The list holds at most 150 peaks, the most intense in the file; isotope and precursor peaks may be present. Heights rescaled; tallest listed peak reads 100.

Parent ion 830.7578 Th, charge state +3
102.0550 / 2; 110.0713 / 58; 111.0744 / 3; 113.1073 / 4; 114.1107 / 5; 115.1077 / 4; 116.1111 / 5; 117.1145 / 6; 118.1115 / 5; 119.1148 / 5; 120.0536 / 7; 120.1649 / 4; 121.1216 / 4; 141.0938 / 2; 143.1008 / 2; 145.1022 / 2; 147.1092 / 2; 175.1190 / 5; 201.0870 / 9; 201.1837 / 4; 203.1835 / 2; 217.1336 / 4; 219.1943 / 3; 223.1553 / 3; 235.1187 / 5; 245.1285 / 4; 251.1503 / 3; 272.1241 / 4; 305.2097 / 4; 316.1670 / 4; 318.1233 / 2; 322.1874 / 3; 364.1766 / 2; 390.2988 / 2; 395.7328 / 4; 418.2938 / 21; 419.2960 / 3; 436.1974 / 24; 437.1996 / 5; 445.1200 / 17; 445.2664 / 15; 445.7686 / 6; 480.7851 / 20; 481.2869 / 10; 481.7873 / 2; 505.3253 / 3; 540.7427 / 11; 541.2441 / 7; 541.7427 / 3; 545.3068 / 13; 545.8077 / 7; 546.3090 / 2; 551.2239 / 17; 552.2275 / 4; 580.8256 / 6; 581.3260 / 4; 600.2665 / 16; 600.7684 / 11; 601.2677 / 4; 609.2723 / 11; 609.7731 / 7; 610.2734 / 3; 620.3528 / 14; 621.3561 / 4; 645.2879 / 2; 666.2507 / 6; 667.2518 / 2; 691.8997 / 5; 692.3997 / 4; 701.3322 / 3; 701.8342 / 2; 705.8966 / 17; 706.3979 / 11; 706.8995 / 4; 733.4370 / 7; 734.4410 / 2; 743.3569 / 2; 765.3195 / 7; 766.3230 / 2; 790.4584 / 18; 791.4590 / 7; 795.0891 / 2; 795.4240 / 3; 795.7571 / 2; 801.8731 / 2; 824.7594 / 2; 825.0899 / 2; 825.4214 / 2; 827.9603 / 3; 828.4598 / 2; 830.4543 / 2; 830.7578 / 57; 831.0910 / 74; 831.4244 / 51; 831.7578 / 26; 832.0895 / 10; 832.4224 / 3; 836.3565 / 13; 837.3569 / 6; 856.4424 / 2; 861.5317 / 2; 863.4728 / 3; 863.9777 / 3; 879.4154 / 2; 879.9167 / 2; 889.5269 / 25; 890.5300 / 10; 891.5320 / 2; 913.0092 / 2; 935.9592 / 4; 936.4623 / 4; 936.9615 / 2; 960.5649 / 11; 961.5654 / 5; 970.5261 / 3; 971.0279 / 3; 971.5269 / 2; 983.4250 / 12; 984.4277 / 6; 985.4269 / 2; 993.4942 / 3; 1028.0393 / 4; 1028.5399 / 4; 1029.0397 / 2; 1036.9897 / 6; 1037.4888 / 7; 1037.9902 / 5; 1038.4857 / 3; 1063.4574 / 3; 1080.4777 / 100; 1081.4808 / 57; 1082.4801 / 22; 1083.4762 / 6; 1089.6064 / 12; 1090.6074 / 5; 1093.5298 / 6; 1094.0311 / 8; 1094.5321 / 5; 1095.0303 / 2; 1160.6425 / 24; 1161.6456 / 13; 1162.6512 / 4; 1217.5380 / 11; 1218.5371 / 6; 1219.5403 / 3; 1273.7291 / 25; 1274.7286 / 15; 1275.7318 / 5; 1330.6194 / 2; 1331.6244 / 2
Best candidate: [iTRAQ8plex]-ISDLGVAEALHPFAVDDTC[Carbamidomethyl]R, probability 99%
Modified residues: an iTRAQ 8-plex tag on the N-terminus and carbamidomethylation on C19; Formula: C101[13C]7H172N29[15N]O35S; Theoretical neutral mass: 2489.2527 Da; Share of listed intensity explained: 85%; From protein: Serine/threonine-protein kinase STK11 (Stk11, D4AE59); Protein positions: 192-211; Residues the ladder does not order: T18-C19
Matched peaks: 175.1190 y1, 436.1974 y3, 551.2239 y4, 666.2507 y5, 765.3195 y6, 836.3565 y7, 983.4250 y8, 1080.4777 y9, 540.7427 y9^2+, 1217.5380 y10, 609.2723 y10^2+, 1330.6194 y11, 701.3322 y12^2+, 879.4154 y16^2+, 935.9592 y17^2+, 1036.9897 y19^2+, 418.2938 b1, 505.3253 b2, 620.3528 b3, 733.4370 b4, 790.4584 b5, 889.5269 b6, 960.5649 b7, 1089.6064 b8, 1160.6425 b9, 1273.7291 b10, 705.8966 b11^2+, 827.9603 b13^2+, 863.4728 b14^2+, 913.0092 b15^2+, 970.5261 b16^2+, 1028.0393 b17^2+, 318.1233 y2-NH3, 1063.4574 y9-NH3, 600.2665 y10-H2O^2+, 390.2988 a1, 861.5317 a6, 824.7594 parent-H2O^3+, 830.7578 parent^3+, 201.0870 internal AE, 217.1336 internal PF-CO, 223.1553 internal LH-CO, 235.1187 internal HP, 245.1285 internal PF, 251.1503 internal LH, 272.1241 internal AEA, 316.1670 internal PFA, 322.1874 internal ALH, 645.2879 internal PFAVDD, 102.0550 immonium E, 110.0713 immonium H, 305.2097 tag ion, 113.1073 reporter ion, 114.1107 reporter ion, 115.1077 reporter ion, 116.1111 reporter ion, 117.1145 reporter ion, 118.1115 reporter ion, 119.1148 reporter ion, 121.1216 reporter ion, 111.0744 immonium H iso1, 419.2960 b1 iso1, 437.1996 y3 iso1, 541.2441 y9^2+ iso1, 541.7427 y9^2+ iso2, 552.2275 y4 iso1, 600.7684 y10-H2O^2+ iso1, 601.2677 y10-H2O^2+ iso2, 609.7731 y10^2+ iso1, 610.2734 y10^2+ iso2, 621.3561 b3 iso1, 667.2518 y5 iso1, 701.8342 y12^2+ iso1, 706.3979 b11^2+ iso1, 706.8995 b11^2+ iso2, 734.4410 b4 iso1, 766.3230 y6 iso1, 791.4590 b5 iso1, 825.0899 parent-H2O^3+ iso1, 825.4214 parent-H2O^3+ iso2, 828.4598 b13^2+ iso1, 831.0910 parent^3+ iso1, 831.4244 parent^3+ iso2, 831.7578 parent^3+ iso3, 837.3569 y7 iso1, 863.9777 b14^2+ iso1, 879.9167 y16^2+ iso1, 890.5300 b6 iso1, 891.5320 b6 iso2, 936.4623 y17^2+ iso1, 936.9615 y17^2+ iso2, 961.5654 b7 iso1, 971.0279 b16^2+ iso1, 971.5269 b16^2+ iso2, 984.4277 y8 iso1, 985.4269 y8 iso2, 1028.5399 b17^2+ iso1, 1029.0397 b17^2+ iso2, 1037.4888 y19^2+ iso1, 1037.9902 y19^2+ iso2, 1038.4857 y19^2+ iso3, 1081.4808 y9 iso1, 1082.4801 y9 iso2, 1083.4762 y9 iso3, 1090.6074 b8 iso1, 1161.6456 b9 iso1, 1162.6512 b9 iso2, 1218.5371 y10 iso1, 1219.5403 y10 iso2, 1274.7286 b10 iso1, 1275.7318 b10 iso2, 1331.6244 y11 iso1

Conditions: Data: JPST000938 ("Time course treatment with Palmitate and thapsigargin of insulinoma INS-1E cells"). Taxon: Rattus rattus. The peptides come from proteins digested with trypsin. These are HCD spectra acquired on LTQ Orbitrap Velos.